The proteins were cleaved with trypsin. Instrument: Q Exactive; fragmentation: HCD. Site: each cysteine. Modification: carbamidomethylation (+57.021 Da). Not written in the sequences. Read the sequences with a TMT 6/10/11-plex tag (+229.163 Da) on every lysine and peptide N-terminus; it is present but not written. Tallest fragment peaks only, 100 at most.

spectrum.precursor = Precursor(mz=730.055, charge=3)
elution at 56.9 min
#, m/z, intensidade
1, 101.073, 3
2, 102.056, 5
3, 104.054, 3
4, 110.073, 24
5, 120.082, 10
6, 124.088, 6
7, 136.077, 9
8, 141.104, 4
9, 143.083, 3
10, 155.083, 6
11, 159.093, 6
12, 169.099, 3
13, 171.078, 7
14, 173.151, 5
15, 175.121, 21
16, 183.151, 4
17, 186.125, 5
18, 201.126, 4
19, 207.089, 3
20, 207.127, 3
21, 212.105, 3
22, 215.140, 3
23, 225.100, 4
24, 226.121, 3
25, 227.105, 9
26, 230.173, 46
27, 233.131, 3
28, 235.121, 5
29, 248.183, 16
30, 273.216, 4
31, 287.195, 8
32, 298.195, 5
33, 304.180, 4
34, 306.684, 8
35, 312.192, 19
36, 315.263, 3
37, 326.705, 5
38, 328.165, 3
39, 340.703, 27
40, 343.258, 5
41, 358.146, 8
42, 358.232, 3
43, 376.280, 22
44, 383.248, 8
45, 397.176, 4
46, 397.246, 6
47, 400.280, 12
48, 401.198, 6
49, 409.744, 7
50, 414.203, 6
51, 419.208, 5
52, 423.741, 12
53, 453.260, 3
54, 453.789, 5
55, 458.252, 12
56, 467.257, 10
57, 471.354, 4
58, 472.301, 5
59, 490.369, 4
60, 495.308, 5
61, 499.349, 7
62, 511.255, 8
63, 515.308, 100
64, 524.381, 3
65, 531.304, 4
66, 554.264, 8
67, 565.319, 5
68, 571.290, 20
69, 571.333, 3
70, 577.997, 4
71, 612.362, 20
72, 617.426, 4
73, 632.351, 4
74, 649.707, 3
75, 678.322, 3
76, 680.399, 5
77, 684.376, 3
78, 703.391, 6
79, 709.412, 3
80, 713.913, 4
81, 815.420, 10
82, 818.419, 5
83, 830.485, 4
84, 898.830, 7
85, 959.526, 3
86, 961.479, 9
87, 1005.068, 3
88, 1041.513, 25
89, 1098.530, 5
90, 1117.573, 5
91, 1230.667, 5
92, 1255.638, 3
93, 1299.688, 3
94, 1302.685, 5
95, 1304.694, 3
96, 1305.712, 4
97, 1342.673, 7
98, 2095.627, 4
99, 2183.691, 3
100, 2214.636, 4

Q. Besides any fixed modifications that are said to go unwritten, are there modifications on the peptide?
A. No.

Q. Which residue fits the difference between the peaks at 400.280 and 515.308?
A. The match is aspartate (D): gap 115.028, residue mass 115.027.

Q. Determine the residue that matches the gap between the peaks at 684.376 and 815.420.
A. The gap equals 131.044 and corresponds to methionine (M), which has a residue mass of 131.040.

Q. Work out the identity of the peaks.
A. 175.121 (y1 +R), 571.290 (y5), 684.376 (y6 +I), 815.420 (y7 +M), 1041.513 (y9 +PE), 1255.638 (y11 +LT), 1342.673 (y12 +S), 287.195 (b1 +G), 400.280 (b2 +I), 515.308 (b3 +D), 612.362 (b4 +P), 709.412 (b5 +P), 423.741 (b6++ +H), 467.257 (b7++ +S), 554.264 (y5-NH3), 458.252 (b7-H2O++), 565.319 (b9-H2O++), 312.192 (internal LTP), 358.146 (internal PEM), 397.176 (internal PPSD), 419.208 (internal PPHS), 102.056 (imm E), 104.054 (imm M), 110.073 (imm H), 230.173 (tag ion)

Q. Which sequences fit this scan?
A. GIDPPHSLTPEMIPPSDR
Est. probability: 0.99